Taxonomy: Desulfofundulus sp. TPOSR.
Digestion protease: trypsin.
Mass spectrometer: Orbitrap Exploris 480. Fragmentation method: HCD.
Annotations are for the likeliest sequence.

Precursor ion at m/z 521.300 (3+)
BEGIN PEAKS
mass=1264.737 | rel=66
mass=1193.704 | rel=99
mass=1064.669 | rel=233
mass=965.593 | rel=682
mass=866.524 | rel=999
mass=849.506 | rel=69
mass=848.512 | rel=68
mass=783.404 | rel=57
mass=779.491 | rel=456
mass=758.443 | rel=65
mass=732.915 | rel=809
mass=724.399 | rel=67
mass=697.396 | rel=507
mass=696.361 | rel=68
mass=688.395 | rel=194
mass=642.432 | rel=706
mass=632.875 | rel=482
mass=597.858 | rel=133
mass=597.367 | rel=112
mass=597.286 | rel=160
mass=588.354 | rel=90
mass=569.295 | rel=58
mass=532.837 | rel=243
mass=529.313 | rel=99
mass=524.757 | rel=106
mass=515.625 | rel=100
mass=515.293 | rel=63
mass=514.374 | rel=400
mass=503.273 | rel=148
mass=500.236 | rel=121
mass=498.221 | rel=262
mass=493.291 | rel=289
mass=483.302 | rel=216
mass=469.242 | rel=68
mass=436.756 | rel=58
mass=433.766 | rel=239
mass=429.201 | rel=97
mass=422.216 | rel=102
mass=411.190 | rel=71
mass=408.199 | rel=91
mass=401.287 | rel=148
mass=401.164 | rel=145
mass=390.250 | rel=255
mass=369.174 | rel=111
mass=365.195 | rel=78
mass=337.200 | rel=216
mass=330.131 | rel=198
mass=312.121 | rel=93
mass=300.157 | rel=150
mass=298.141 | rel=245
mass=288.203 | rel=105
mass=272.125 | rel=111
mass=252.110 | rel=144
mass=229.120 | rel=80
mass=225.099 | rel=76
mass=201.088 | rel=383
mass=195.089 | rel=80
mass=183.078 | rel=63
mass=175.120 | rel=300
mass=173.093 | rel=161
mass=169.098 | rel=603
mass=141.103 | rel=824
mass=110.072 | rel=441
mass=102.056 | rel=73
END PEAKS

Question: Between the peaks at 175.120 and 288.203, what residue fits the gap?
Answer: A residue mass of 113.084, that of leucine or isoleucine (L/I), matches the observed gap of 113.083.

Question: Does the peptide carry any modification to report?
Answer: No.

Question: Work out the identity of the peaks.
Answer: 102.056 imm(E), 110.072 imm(H), 141.103 a2, 169.098 b2, 173.093 AE-28 internal, 175.120 y1, 183.078 AE-18 internal, 201.088 AE internal, 225.099 SH internal, 229.120 EV internal, 272.125 AEA internal, 288.203 y2, 298.141 b3, 300.157 AEV internal, 312.121 EAE-18 internal, 330.131 EAE internal, 369.174 b4, 390.250 y6^2+, 401.287 y3, 429.201 EAEV internal, 433.766 y7^2+, 483.302 y8^2+, 498.221 b5, 514.374 y4, 515.293 prec-18^3+, 515.625 prec-17^3+, 524.757 b10^2+, 532.837 y9^2+, 569.295 a6, 588.354 y10-18^2+, 597.286 b6, 632.875 y11^2+, 642.432 y5, 688.395 y12-18^2+, 696.361 b7, 697.396 y12^2+, 724.399 y13-17^2+, 732.915 y13^2+, 779.491 y6, 848.512 y7-18, 849.506 y7-17, 866.524 y7, 965.593 y8, 1064.669 y9, 1193.704 y10, 1264.737 y11

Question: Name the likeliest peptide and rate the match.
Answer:
* PAEAEVVSHQLLLR (almost certain, 99%)

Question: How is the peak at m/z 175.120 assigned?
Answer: m/z 175.120 is identified as y1, representing the last residue (R), charge 1+.

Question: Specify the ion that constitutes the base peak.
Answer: m/z 866.524, ion y7, the last 7 residues (SHQLLLR), charge 1+.

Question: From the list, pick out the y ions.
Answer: y1, y2, y3, y4, y5, y6, y7, y8, y9, y10, y11, y12 and y13.

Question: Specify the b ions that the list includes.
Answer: b2, b3, b4, b5, b6, b7 and b10.